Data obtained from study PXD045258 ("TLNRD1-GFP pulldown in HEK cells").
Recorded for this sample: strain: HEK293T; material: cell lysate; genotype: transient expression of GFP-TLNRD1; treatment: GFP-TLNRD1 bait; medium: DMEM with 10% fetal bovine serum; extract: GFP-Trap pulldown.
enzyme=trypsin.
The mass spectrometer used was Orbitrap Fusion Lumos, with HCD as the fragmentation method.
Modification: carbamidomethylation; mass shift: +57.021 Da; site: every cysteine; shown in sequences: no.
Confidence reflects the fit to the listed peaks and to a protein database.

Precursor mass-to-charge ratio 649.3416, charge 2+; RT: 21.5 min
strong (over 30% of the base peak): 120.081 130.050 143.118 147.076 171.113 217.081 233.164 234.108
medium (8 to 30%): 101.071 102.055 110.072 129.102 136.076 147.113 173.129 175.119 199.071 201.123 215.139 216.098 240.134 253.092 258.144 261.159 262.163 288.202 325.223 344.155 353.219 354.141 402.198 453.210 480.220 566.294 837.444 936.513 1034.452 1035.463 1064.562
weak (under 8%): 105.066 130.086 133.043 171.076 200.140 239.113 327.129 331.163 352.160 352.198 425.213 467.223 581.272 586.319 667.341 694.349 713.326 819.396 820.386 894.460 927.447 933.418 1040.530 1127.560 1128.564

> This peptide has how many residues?
12 amino acid residues.

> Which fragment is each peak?
101.071 -> imm Q | 110.072 -> imm H | 130.050 -> y1-NH3 | 143.118 -> a2 | 147.076 -> y1 | 171.113 -> b2 | 173.129 -> internal LS-CO | 201.123 -> internal LS | 215.139 -> internal LT | 216.098 -> y2-H2O | 217.081 -> y2-NH3 | 234.108 -> y2 | 239.113 -> internal TH | 240.134 -> b3-H2O | 253.092 -> internal HD | 258.144 -> b3 | 344.155 -> y3-H2O | 352.160 -> internal HDV | 352.198 -> internal LTH | 353.219 -> b4-H2O | 354.141 -> internal THD | 453.210 -> internal THDV | 467.223 -> internal LTHD | 480.220 -> internal HDVQ | 713.326 -> y6 | 837.444 -> b8 | 927.447 -> y8 | 936.513 -> b9 | 1040.530 -> y9 | 1064.562 -> b10 | 1127.560 -> y10 | 1128.564 -> y10 M+1

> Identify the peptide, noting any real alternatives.
GLSILTHDVQSQ, probability 99%

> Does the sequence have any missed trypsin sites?
Count: 0.